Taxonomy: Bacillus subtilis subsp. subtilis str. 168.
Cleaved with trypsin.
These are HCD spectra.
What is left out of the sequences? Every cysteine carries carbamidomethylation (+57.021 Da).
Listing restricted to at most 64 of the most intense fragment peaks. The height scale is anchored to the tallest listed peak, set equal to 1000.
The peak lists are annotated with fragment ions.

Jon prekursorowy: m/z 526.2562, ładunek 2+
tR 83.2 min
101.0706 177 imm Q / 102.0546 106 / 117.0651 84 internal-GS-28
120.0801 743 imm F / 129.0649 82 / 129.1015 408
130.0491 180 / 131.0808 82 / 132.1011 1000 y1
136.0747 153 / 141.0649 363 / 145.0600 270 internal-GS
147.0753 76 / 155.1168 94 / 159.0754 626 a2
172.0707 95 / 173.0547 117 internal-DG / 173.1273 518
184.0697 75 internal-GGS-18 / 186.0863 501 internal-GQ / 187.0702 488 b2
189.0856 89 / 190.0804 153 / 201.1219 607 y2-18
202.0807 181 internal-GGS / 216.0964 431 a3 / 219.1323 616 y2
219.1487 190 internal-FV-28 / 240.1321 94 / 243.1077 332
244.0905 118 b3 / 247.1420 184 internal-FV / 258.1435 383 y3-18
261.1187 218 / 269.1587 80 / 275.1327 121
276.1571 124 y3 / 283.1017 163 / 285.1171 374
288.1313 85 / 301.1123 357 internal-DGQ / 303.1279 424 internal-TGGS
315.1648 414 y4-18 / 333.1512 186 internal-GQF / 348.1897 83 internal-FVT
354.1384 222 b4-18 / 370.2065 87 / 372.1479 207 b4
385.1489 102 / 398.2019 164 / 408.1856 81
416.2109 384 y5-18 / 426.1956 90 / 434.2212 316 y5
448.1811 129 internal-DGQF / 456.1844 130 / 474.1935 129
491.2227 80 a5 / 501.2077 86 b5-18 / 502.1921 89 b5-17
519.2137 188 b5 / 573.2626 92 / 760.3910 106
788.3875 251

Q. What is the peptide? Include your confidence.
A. ADGQFVTGGSI
Conf.: very high, 99%

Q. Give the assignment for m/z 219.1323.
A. m/z 219.1323 represents y2, namely the last 2 residues (SI), charge 1+.

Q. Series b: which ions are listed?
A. b2, b3, b4 and b5.

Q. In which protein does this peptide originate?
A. Large ribosomal subunit protein bL27 (rpmA, P05657), residues 34 to 44.